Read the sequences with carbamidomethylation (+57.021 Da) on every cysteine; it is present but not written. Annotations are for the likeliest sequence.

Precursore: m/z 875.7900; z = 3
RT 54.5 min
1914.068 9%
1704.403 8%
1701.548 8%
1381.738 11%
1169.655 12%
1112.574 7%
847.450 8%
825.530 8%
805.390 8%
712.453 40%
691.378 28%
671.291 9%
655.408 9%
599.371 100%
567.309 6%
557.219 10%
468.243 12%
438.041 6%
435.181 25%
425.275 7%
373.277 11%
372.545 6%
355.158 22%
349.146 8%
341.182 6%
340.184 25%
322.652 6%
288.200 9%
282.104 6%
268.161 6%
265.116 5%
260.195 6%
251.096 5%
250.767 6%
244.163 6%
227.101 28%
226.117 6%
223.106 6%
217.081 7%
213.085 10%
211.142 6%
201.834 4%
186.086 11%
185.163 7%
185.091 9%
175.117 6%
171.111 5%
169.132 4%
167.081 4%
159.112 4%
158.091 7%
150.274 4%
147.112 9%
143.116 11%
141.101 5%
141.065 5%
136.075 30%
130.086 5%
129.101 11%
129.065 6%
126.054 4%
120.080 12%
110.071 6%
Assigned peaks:
y1 +K: 147.11
y2 +L: 260.20
y3 +L: 373.28
y5 +PE: 599.37
y6 +L: 712.45
y7 +L: 825.53
y10 +SEQ: 1169.66
y12 +PD: 1381.74
y12 2+: 691.38
b2 +NA: 186.09
b3 +Y: 349.15
y1-H2O: 129.10
y1-NH3: 130.09
a2: 158.09
internal GI-CO: 143.12
internal GI: 171.11
internal PD-CO: 185.09
internal IP: 211.14
internal PD: 213.09
internal SE: 217.08
internal PQ: 226.12
internal PE: 227.10
internal YT: 265.12
internal GIP: 268.16
internal LPE: 340.18
internal PQE: 355.16
internal PQEI: 468.24
internal PDSEQ: 557.22
internal PQEIV: 567.31
imm Y: 136.08
Ranked matches:
1) NAYTPQEIVGGIPDSEQLLPELLK as its M+1 isotope | moderate, 70%
2) NAYTPQ[+0.9840]EIVGGIPDSEQLLPELLK | very weak, 15%
Either deamidation, or the instrument picked a heavier isotope.
Source protein: N-acetylgalactosamine-6-sulfatase (GALNS, P34059); Residues: 106-129; Protein's organism: Homo sapiens; Precursor neutral mass: 2624.348 Da (M+1 peak)

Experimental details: organism=Homo sapiens. The sample was digested using trypsin. MS2 fragmentation method: HCD.